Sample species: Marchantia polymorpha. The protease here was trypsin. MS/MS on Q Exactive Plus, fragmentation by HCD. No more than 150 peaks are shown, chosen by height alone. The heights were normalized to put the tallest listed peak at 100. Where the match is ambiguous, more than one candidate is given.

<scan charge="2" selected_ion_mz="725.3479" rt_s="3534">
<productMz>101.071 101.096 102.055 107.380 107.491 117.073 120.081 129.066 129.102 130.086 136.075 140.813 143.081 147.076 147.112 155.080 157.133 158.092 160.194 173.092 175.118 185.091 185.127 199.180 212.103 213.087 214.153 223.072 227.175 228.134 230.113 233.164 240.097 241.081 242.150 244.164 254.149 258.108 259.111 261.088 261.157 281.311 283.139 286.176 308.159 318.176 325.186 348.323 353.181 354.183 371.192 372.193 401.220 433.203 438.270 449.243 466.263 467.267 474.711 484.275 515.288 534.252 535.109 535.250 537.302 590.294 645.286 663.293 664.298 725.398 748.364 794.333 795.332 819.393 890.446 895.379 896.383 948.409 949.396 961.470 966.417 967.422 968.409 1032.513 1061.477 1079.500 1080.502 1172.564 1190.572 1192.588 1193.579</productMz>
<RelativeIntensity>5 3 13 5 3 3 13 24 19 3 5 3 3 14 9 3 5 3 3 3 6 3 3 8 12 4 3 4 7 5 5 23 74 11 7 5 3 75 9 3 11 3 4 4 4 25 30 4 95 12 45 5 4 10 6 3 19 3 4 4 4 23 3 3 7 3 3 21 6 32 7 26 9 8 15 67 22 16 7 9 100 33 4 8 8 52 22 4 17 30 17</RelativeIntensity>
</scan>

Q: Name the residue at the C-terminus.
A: That is lysine (K).

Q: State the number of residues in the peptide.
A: 13 residues in total.

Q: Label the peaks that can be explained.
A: 101.07 [imm. Q] | 102.06 [a1] | 129.10 [y1-H2O] | 130.09 [y1-NH3] | 147.11 [y1] | 155.08 [int. AT-H2O] | 157.13 [int. LA-CO] | 173.09 [int. AT] | 185.13 [int. LA] | 199.18 [int. LL-CO] | 214.15 [int. QL-CO] | 227.18 [int. LL] | 230.11 [a2] | 240.10 [b2-H2O] | 241.08 [b2-NH3] | 242.15 [int. QL] | 258.11 [b2] | 259.11 [b2 13C] | 261.09 [int. ME] | 261.16 [y2] | 286.18 [int. LAT] | 318.18 [y3] | 353.18 [b3-H2O] | 354.18 [b3-H2O 13C] | 371.19 [b3] | 372.19 [b3 13C] | 433.20 [y4] | 466.26 [b4-H2O] | 467.27 [b4-H2O 13C] | 474.71 [y9-H2O(2+)] | 484.28 [b4] | 534.25 [y5] | 537.30 [b5-H2O] | 645.29 [y6-H2O] | 663.29 [y6] | 664.30 [y6 13C] | 794.33 [y7] | 795.33 [y7 13C] | 895.38 [y8] | 896.38 [y8 13C] | 948.41 [y9-H2O] | 949.40 [y9-NH3] | 966.42 [y9] | 967.42 [y9 13C] | 1079.50 [y10] | 1080.50 [y10 13C] | 1192.59 [y11]

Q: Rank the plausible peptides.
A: EQLLATMETDGNK
Probability correct: 99%
Other candidates: none found

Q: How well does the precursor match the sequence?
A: The computed m/z is 725.3481; the error is therefore -0.3 ppm.

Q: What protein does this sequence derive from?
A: Branched-chain-amino-acid aminotransferase-like protein 1 (Mp_3g07830, A0AAF6AYH8), residues 78 to 90 (not unique: other genes encoding it, 1).